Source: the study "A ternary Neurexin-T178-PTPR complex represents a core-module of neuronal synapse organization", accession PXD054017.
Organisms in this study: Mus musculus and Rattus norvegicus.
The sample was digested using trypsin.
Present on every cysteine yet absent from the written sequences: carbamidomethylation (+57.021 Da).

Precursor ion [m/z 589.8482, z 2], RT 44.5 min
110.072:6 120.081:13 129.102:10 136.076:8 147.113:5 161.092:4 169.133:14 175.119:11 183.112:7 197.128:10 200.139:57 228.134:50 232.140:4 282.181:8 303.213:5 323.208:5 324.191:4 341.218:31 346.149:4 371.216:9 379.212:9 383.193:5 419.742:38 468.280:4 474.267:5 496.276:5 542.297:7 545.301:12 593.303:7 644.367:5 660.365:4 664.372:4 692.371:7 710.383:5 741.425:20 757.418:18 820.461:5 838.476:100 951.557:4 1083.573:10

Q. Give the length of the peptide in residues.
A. Residue count: 12.

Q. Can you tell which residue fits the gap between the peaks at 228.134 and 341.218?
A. It works out to 113.084, which fits leucine or isoleucine (L/I) (residue mass 113.084).

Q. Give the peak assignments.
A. y(1)-H2O+ = 129.102, y(1)+ = 147.113, internal PV-CO = 169.133, internal PV = 197.128, a(2)+ = 200.139, b(2)+ = 228.134, b(3)-H2O+ = 323.208, b(3)-NH3+ = 324.191, b(3)+ = 341.218, y(8)++ = 371.216, y(9)++ = 419.742, y(5)+ = 474.267, y(6)+ = 545.301, y(7)+ = 644.367, y(8)+ = 741.425, y(9)+ = 838.476, y(10)+ = 951.557

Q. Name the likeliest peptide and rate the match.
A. NLIPPVAGGNVK (99%)